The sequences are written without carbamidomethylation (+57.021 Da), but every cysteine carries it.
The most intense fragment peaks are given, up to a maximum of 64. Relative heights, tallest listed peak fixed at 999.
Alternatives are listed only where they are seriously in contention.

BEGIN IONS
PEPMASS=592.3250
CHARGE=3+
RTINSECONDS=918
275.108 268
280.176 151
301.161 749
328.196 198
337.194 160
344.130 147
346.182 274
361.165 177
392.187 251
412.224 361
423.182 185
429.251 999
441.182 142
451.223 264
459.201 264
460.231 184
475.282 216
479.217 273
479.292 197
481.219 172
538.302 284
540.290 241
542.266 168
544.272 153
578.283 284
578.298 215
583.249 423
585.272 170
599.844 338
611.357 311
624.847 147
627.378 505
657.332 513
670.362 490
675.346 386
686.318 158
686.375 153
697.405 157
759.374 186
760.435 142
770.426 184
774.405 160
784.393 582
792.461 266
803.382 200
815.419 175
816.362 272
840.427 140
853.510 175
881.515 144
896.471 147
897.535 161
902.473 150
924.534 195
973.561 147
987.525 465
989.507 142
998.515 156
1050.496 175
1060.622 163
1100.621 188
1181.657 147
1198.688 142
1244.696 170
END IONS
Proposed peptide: VVEYSPINVM(ox)VVKPQG - 0.90
Mods: oxidation on M10
Formula: C80H131N19O24S
Calculated mass: 1773.9335 Da
Matched intensity: 32%
Measured neutral mass: 1773.953 Da
What each peak is:
429.251 → y4
627.378 → y6
774.405 → y7
987.525 → y9
1100.621 → y10
578.283 → b5
675.346 → b6
902.473 → b8
412.224 → y4-NH3
657.332 → b6-H2O
346.182 → int(VM(ox)V)
479.217 → int(VEYS)
670.362 → int(PINVM(ox)V)

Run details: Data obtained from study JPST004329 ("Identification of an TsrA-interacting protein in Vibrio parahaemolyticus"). TsrA-His6 immobilised on Ni-NTA beads and incubated with V. parahaemolyticus lysate; bound proteins separated by SDS-PAGE, Coomassie stained, ~17 kDa band excised for LC-MS/MS protein identification. Experimental condition: organism: Vibrio parahaemolyticus; strain: RIMD2210633. Digested with trypsin.